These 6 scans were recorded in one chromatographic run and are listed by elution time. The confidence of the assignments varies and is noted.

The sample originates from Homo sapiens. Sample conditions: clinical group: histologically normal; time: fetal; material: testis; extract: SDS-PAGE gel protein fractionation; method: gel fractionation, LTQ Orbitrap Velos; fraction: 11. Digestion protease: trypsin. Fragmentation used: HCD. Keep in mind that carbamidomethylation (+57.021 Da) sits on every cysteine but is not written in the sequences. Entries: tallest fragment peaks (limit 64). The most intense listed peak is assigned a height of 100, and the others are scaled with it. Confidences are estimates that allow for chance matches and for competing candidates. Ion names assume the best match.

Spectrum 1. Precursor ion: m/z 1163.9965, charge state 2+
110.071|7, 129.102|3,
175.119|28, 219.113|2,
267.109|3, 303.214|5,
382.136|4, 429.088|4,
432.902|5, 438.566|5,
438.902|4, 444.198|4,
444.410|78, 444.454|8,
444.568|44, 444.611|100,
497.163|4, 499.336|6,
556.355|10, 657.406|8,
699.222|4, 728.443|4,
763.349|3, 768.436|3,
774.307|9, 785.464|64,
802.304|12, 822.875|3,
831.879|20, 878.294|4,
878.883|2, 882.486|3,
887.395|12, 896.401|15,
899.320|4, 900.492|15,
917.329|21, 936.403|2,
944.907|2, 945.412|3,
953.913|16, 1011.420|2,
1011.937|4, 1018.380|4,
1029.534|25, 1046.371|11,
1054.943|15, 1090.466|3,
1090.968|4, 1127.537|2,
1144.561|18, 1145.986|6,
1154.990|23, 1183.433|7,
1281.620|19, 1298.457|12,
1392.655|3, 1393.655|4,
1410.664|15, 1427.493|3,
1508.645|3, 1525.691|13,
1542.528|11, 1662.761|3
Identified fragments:
175.12 → y(1)
303.21 → y(2)
499.34 → y(4)
556.36 → y(5)
657.41 → y(6)
728.44 → y(7)
785.46 → y(8)
900.49 → y(9)
1029.53 → y(10)
1144.56 → y(11)
1281.62 → y(12)
1410.66 → y(13)
1525.69 → y(14)
763.35 → y(14)++
1662.76 → y(15)
831.88 → y(15)++
896.40 → y(16)++
953.91 → y(17)++
1011.42 → y(18)++
1054.94 → y(19)++
1090.47 → y(20)++
219.11 → b(2)
802.30 → b(7)
917.33 → b(8)
1046.37 → b(9)
1183.43 → b(10)
1298.46 → b(11)
1427.49 → b(12)
1542.53 → b(13)
768.44 → y(8)-NH3
882.49 → y(9)-H2O
1127.54 → y(11)-NH3
1392.66 → y(13)-H2O
822.88 → y(15)-H2O++
887.40 → y(16)-H2O++
944.91 → y(17)-H2O++
899.32 → b(8)-H2O
774.31 → a(7)
1018.38 → a(9)
1154.99 → parent-H2O++
267.11 → int(EH)
382.14 → int(DEH)
497.16 → int(DDEH)
110.07 → immonium H
945.41 → y(17)-H2O++ isotope
1090.97 → y(20)++ isotope
1393.66 → y(13)-H2O isotope
Candidate: FASDDEHDEHDEN[Deamidated]GATGPVKR
Estimated confidence: confident
Next best: none found
Mods: deamidation on N13; Explained intensity: 63%; From protein: Lupus La protein (SSB, P05455); Observed mass: 2325.978 Da

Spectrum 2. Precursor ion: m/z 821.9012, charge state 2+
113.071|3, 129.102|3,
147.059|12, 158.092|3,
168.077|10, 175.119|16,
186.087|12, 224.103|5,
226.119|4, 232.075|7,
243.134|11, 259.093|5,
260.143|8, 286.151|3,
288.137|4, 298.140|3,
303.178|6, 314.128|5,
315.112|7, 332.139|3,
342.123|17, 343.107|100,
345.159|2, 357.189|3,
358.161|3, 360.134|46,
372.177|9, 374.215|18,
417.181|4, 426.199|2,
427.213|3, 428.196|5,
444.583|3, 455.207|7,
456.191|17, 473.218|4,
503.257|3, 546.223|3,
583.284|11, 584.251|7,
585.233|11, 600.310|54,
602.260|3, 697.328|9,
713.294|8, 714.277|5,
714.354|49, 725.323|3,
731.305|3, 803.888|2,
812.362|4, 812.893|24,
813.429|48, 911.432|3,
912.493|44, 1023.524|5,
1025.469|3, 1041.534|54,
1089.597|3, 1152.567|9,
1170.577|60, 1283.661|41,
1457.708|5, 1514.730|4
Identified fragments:
175.12 → y(1)
303.18 → y(2)
374.22 → y(3)
503.26 → y(4)
600.31 → y(5)
714.35 → y(6)
813.43 → y(7)
912.49 → y(8)
1041.53 → y(9)
1170.58 → y(10)
1283.66 → y(11)
360.13 → b(3)
473.22 → b(4)
602.26 → b(5)
731.31 → b(6)
158.09 → y(1)-NH3
286.15 → y(2)-NH3
357.19 → y(3)-NH3
583.28 → y(5)-NH3
697.33 → y(6)-NH3
1023.52 → y(9)-H2O
1152.57 → y(10)-H2O
342.12 → b(3)-H2O
343.11 → b(3)-NH3
455.21 → b(4)-H2O
456.19 → b(4)-NH3
584.25 → b(5)-H2O
585.23 → b(5)-NH3
713.29 → b(6)-H2O
714.28 → b(6)-NH3
812.36 → b(7)-H2O
911.43 → b(8)-H2O
1025.47 → b(9)-H2O
332.14 → a(3)
812.89 → parent-H2O++
243.13 → int(LE)
259.09 → int(EE)
298.14 → int(PEA)
358.16 → int(EEV)
372.18 → int(LEE)
426.20 → int(PEAQ)
Candidate: [Carbamyl]-QGMLEEVVNPEAQR
Estimated confidence: confident
Next best: none found
Mods: carbamylation on the N-terminus; Explained intensity: 86%; From protein: Cholesterol side-chain cleavage enzyme, mitochondrial (CYP11A1, P05108); Observed mass: 1641.788 Da

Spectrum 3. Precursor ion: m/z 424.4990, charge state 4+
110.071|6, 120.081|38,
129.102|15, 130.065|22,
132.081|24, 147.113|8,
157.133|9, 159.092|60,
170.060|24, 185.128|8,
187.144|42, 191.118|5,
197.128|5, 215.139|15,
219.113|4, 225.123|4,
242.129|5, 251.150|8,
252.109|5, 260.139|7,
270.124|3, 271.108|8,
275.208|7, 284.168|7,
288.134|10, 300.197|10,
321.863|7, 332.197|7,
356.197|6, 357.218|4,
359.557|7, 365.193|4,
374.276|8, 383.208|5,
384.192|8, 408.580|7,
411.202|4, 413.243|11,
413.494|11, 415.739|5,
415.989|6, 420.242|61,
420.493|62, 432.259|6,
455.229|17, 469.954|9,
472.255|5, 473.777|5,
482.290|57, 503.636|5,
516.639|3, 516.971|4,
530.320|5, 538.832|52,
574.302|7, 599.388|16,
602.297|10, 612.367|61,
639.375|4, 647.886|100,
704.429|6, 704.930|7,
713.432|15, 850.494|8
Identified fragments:
147.11 → y(1)
275.21 → y(2)
374.28 → y(3)
599.39 → y(5)
300.20 → y(5)++
713.43 → y(6)
357.22 → y(6)++
850.49 → y(7)
284.17 → y(7)+++
482.29 → y(8)++
321.86 → y(8)+++
538.83 → y(9)++
359.56 → y(9)+++
612.37 → y(10)++
408.58 → y(10)+++
647.89 → y(11)++
432.26 → y(11)+++
704.43 → y(12)++
469.95 → y(12)+++
503.64 → y(13)+++
288.13 → b(2)
472.26 → b(4)
129.10 → y(1)-H2O
473.78 → y(8)-NH3++
530.32 → y(9)-NH3++
639.38 → y(11)-NH3++
270.12 → b(2)-H2O
383.21 → b(3)-H2O
260.14 → a(2)
420.24 → parent-NH3++++
157.13 → int(LA-CO)
185.13 → int(LA)
187.14 → int(TL-CO)
191.12 → int(AF-CO)
197.13 → int(TL-H2O)
215.14 → int(TL)
219.11 → int(AF)
251.15 → int(LH)
252.11 → int(HN)
332.20 → int(LAF)
365.19 → int(LHN)
110.07 → immonium H
120.08 → immonium F
159.09 → immonium W
420.49 → parent-NH3++++ isotope
704.93 → y(12)++ isotope
Candidate: WTLAFLLHNPQVKK
Estimated confidence: confident
Next best: none found
Mods: none; Explained intensity: 82%; From protein: Steroid 17-alpha-hydroxylase/17,20 lyase (CYP17A1, P05093); Observed mass: 1693.967 Da

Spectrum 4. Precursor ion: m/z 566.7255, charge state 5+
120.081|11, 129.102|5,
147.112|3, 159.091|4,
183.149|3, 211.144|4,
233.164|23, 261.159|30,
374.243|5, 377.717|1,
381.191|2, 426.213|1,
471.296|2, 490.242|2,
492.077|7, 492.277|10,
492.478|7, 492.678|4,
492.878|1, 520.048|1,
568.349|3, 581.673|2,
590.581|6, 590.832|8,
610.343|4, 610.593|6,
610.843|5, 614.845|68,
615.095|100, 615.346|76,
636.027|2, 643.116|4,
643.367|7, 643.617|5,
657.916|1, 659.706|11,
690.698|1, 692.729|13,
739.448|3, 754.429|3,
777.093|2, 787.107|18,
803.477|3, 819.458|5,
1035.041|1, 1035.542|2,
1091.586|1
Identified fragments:
147.11 → y(1)
657.92 → y(11)++
739.45 → y(12)++
803.48 → y(13)++
581.67 → y(14)+++
636.03 → y(15)+++
659.71 → y(16)+++
692.73 → y(17)+++
787.11 → y(19)+++
819.46 → y(20)+++
492.08 → y(20)^5
261.16 → b(2)
374.24 → b(3)
471.30 → b(4)
568.35 → b(5)
754.43 → b(6)
129.10 → y(1)-H2O
233.16 → a(2)
381.19 → int(PPW)
120.08 → immonium F
159.09 → immonium W
492.28 → y(20)^5 isotope
492.48 → y(20)^5 2nd isotope
492.68 → y(20)^5 3rd isotope
Candidate: FLIPPWVAYHQYYQRPIGVLLKK
Estimated confidence: confident
Next best: none found
Mods: none; Explained intensity: 36%; From protein: Cholesterol side-chain cleavage enzyme, mitochondrial (CYP11A1, P05108); Observed mass: 2828.591 Da

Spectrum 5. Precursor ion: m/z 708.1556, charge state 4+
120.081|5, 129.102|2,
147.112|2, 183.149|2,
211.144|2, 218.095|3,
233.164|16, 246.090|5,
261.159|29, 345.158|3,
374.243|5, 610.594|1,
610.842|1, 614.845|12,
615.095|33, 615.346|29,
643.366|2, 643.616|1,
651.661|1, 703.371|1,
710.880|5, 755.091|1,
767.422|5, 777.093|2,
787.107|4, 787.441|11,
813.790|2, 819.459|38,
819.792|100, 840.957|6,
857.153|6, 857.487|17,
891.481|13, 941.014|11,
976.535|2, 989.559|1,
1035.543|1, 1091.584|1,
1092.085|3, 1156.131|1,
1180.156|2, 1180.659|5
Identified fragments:
147.11 → y(1)
1180.16 → y(19)++
787.11 → y(19)+++
819.46 → y(20)+++
614.85 → y(20)++++
857.15 → y(21)+++
261.16 → b(2)
374.24 → b(3)
129.10 → y(1)-H2O
233.16 → a(2)
120.08 → immonium F
615.10 → y(20)++++ isotope
615.35 → y(20)++++ 2nd isotope
787.44 → y(19)+++ isotope
819.79 → y(20)+++ isotope
857.49 → y(21)+++ isotope
1180.66 → y(19)++ isotope
Candidate: FLIPPWVAYHQYYQRPIGVLLKK
Estimated confidence: tentative
Next best: none found
Observed mass: 2828.593 Da

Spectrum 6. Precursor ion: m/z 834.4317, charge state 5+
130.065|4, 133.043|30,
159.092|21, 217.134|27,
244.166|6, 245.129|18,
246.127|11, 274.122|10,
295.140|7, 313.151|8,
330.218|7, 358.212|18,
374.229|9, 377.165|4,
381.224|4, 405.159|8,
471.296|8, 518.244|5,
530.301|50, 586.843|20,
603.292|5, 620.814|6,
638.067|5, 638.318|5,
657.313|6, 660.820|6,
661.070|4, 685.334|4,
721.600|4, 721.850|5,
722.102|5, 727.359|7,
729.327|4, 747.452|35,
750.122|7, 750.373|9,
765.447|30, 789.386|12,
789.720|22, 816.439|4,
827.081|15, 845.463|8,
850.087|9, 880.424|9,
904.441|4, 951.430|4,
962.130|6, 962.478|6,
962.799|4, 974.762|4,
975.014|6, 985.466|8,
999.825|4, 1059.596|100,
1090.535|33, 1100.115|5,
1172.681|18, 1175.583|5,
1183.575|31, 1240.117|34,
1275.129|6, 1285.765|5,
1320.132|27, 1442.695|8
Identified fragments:
244.17 → y(2)
381.22 → y(3)
747.45 → y(7)
374.23 → y(7)++
1059.60 → y(10)
530.30 → y(10)++
1172.68 → y(11)
586.84 → y(11)++
1285.77 → y(12)
765.45 → y(14)++
845.46 → y(15)++
1100.12 → y(19)++
274.12 → b(2)
729.33 → b(12)++
985.47 → b(16)++
657.31 → b(16)+++
1090.54 → b(18)++
727.36 → b(18)+++
1183.58 → b(19)++
789.39 → b(19)+++
1240.12 → b(20)++
827.08 → b(20)+++
1320.13 → b(21)++
880.42 → b(21)+++
133.04 → a(1)
246.13 → a(2)
217.13 → int(PF-CO)
245.13 → int(PF)
295.14 → int(PSQ-H2O)
313.15 → int(PSQ)
358.21 → int(PFI)
405.16 → int(CPF)
471.30 → int(PFIL)
518.24 → int(LCPF)
159.09 → immonium W
789.72 → b(19)+++ isotope
Candidate: CLQQALHTFQN[Deamidated]DIHVYPIWLCPFILPSQPGLVHPK
Estimated confidence: doubtful
Next best: CLQQ[Deamidated]ALHTFQNDIHVYPIWLCPFILPSQPGLVHPK [doubtful]; CLQQALHTFQ[Deamidated]NDIHVYPIWLCPFILPSQPGLVHPK [doubtful]; CLQ[Deamidated]QALHTFQNDIHVYPIWLCPFILPSQPGLVHPK [doubtful]
The site of the modification is ambiguous.
From protein: Delta(24)-sterol reductase (DHCR24, Q15392); Observed mass: 4167.122 Da